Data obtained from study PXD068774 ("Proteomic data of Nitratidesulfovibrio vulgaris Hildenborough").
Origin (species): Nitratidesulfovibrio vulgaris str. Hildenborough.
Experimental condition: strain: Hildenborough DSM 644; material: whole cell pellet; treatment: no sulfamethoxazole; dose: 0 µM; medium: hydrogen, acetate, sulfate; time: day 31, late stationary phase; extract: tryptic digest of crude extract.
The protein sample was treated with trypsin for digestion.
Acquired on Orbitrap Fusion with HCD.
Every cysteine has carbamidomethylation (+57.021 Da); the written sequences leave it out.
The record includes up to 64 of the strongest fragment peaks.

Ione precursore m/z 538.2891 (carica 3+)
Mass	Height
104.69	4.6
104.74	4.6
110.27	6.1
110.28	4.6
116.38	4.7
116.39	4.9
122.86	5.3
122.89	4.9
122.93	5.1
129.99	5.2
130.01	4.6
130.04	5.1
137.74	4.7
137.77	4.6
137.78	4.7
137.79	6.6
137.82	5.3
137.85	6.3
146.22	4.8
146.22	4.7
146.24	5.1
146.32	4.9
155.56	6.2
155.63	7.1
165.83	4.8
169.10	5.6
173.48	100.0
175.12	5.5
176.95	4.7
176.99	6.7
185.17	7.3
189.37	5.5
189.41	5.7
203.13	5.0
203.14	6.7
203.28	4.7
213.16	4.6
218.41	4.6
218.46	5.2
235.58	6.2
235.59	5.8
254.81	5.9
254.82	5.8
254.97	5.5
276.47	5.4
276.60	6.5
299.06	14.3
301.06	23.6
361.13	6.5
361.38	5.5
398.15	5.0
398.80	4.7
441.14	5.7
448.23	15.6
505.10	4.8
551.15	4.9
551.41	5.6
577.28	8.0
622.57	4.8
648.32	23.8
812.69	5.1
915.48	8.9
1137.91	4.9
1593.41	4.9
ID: VIEWVAPAVAEAAMR
Posterior probability: 0.90
Modified residues: none
Molecular formula: C73H117N19O20S
Theoretical neutral mass: 1611.8443 Da
Explained intensity: 15%
Bond coverage: 6 of 14
Species: Nitratidesulfovibrio vulgaris
Precursor neutral mass: 1611.845 Da
Assignments: y1 at 175.12; a2 at 185.17; b2 at 213.16; y4 at 448.23; y5 at 577.28; y6 at 648.32; y9 at 915.48